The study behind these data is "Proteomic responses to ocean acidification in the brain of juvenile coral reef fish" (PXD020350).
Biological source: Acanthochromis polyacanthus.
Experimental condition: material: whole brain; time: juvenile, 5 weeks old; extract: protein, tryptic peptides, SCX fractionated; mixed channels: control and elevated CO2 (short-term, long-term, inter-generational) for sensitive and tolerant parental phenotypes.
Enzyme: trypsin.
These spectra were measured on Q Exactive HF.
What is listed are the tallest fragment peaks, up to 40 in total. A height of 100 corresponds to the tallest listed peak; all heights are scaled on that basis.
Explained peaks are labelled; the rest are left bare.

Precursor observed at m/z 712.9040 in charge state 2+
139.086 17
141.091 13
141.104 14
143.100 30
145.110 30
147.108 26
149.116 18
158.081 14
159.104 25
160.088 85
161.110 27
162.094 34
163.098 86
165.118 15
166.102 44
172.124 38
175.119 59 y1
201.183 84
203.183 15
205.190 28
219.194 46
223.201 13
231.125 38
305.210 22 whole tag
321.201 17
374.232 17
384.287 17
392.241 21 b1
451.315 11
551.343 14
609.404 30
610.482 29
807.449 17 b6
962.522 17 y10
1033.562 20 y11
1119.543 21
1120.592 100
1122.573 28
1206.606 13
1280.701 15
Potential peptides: {"[+304.2054]-SASTGVIVGSSR": "90%"}
PTMs: an iTRAQ 8-plex tag on the N-terminus
Elemental formula: C52[13C]7H105N18[15N]O21
Intensity explained: 13%
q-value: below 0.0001
From protein: Myotubularin related protein 7b (A0A3Q1FL73)
Residues: 171-182
Precursor neutral mass: 1423.793 Da
Residues whose order the peaks leave open: S3-V6, I7-S11